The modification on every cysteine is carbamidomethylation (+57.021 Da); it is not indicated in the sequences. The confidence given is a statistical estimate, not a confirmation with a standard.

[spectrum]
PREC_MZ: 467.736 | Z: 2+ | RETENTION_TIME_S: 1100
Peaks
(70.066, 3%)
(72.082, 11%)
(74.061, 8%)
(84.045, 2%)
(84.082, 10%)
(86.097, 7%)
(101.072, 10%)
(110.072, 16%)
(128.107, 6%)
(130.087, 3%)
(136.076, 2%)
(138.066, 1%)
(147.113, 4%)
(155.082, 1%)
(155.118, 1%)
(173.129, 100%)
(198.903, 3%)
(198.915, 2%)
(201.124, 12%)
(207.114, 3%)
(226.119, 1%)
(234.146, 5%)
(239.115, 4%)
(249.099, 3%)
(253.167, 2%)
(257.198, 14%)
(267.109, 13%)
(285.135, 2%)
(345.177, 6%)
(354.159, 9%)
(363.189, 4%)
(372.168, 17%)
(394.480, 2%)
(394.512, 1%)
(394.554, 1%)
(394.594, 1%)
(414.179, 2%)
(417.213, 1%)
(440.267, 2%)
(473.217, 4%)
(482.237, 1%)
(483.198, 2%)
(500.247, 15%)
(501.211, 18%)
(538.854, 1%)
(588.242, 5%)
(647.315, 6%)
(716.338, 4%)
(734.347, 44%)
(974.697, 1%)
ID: TVSFHESK
Conf.: 99%
Mods: none
Molecular formula: C41H63N11O14
Monoisotopic mass: 933.4556 Da
Bond coverage: 7 of 7
Interpreted peaks: 72.082 = imm(V), 74.061 = a1, 84.045 = imm(E-H2O), 84.082 = imm(K-NH3), 110.072 = imm(H), 130.087 = y1-NH3, 147.113 = y1, 173.129 = a2, 201.124 = b2, 234.146 = y2, 239.115 = int. HE-CO, 249.099 = int. HE-H2O, 267.109 = int. HE, 285.135 = int. FH, 345.177 = y3-H2O, 354.159 = int. SFH-H2O, 363.189 = y3, 372.168 = int. SFH, 414.179 = int. FHE, 417.213 = y7²⁺, 482.237 = y4-H2O, 500.247 = y4, 501.211 = int. SFHE, 647.315 = y5, 716.338 = y6-H2O, 734.347 = y6

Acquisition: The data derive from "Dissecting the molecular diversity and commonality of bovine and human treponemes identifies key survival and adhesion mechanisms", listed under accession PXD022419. Recorded for this sample: organism: Treponema phagedenis; material: cell pellet. Digest: trypsin. The instrument in this experiment was Q Exactive.